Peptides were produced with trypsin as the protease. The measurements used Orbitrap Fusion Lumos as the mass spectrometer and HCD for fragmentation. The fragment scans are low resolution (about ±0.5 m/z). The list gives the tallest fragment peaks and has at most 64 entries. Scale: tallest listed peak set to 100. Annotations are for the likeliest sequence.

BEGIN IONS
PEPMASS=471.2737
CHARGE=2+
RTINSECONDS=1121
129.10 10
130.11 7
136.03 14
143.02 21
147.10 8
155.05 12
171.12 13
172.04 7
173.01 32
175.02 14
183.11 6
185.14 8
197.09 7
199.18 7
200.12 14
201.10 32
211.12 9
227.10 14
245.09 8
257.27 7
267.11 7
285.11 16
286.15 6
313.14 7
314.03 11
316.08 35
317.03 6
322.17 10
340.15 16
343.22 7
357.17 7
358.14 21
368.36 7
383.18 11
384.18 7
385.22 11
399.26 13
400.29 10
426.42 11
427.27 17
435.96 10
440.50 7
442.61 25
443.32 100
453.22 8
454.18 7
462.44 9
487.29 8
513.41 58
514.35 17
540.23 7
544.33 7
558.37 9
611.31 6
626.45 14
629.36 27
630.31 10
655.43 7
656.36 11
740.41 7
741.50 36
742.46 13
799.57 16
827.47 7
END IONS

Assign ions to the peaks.
y(1) +K 147.10, y(3) +PV 343.22, y(4) +G 400.29, y(5) +S 487.29, y(6) +A 558.37, y(7) +A 629.36, y(8) +I 742.46, y(9) +G 799.57, y(10)++ +A 435.96, b(2) +AA 143.02, b(3) +G 200.12, b(4) +I 313.14, y(1)-H2O 129.10, y(6)-H2O 540.23, y(7)-H2O 611.31, b(3)-NH3 183.11, a(4) 285.11, precursor-H2O++ 462.44, y(7) isotope 630.31

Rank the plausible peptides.
AAGIAASGPVK, firm, 99%